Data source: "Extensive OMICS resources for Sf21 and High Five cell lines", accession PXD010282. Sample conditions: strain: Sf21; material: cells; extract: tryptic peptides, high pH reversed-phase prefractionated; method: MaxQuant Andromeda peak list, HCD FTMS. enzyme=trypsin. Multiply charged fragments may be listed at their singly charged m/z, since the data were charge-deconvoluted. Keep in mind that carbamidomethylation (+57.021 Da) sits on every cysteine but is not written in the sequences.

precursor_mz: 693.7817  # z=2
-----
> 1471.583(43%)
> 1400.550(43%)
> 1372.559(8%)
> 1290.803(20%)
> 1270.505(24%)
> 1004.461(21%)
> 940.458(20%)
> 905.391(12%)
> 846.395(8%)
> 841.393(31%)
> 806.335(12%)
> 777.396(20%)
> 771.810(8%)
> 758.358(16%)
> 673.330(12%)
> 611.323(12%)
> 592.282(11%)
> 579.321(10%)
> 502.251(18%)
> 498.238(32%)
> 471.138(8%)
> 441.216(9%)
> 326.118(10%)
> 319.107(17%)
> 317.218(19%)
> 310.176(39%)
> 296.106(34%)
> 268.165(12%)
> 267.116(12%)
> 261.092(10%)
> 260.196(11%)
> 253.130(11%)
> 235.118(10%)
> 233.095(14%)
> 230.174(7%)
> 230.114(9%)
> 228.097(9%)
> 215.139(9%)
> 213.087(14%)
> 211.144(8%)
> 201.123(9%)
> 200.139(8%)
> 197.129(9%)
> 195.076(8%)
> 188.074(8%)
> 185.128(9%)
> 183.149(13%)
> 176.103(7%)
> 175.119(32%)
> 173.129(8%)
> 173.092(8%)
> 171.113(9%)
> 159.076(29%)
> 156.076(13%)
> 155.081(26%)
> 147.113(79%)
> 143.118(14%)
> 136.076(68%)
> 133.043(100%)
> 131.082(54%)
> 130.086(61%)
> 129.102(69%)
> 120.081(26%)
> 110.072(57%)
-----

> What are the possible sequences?
SACYM[Oxidation]M[Oxidation]LGMYK
Confidence: 99%

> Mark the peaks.
147.113: y1
310.176: y2
441.216: y3
498.238: y4
611.323: y5
758.358: y6
905.391: y7
159.076: b2
319.107: b3
129.102: y1-H2O
130.086: y1-NH3
841.393: y7-CH4SO
1004.461: y8-CH4SO
131.082: a2
471.138: CYM[Oxidation] internal
133.043: imm C(cam)
136.076: imm Y

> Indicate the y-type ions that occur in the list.
y1, y2, y3, y4, y5, y6 and y7.

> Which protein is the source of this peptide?
DnaJ homolog subfamily C member 7 (SFRICE000738.2, A0A2H1WDK6, Spodoptera frugiperda), residues 66 to 76 (other genes whose proteins hold it: 1).

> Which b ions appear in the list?
b2 and b3.

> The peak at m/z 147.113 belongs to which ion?
m/z 147.113 corresponds to y1, i.e. the last residue (K), charge 1+.